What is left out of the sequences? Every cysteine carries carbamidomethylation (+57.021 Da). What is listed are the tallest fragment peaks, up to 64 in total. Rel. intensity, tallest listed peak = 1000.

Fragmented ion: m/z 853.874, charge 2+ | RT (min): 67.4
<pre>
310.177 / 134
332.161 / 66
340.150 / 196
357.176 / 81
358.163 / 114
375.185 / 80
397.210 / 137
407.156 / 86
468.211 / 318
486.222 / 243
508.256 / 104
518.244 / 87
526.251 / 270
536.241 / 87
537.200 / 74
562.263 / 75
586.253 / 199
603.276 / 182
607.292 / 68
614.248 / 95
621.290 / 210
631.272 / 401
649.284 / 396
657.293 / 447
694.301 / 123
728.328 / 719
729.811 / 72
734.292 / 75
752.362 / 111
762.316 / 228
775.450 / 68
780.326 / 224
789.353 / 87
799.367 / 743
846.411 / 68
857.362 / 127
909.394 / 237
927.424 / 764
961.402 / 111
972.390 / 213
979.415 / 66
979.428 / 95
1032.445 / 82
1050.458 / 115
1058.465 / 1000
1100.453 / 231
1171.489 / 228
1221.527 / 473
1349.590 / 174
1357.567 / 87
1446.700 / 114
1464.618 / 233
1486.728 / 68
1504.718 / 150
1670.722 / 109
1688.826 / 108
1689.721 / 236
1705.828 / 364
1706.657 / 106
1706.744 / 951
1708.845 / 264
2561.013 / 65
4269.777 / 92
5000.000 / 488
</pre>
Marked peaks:
y2 +YK 310.177
y3 +S 397.210
y4 +E 526.251
y5 +M 657.293
y6 +A 728.328
y7 +A 799.367
y8 +Q 927.424
y9 +M 1058.465
y10 +Y 1221.527
y12 +NE 1464.618
y13²⁺ +L 789.353
b3 +ELN 357.176
b4 +E 486.222
b5 +Y 649.284
b6 +M 780.326
b8 +QA 979.415
b9 +A 1050.458
b3-NH3 340.150
b4-H2O 468.211
b5-H2O 631.272
b6-H2O 762.316
b8-H2O 961.402
b9-H2O 1032.445
a5 621.290
precursor 1706.744
internal NEY 407.156
Sequence: ELNEYMQAAMESYK - very strong, 99%
Modifications: none
Elemental formula: C73H111N17O26S2
Calculated monoisotopic mass: 1705.7328 Da
Share of listed intensity explained: 62%
Bond coverage: 12 of 13
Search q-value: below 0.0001
Residues the ladder does not order: Y13-K14

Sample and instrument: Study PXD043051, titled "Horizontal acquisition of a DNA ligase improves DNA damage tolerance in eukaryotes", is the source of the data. Sample: Adineta vaga. Digested with trypsin. Acquisition instrument: timsTOF Pro.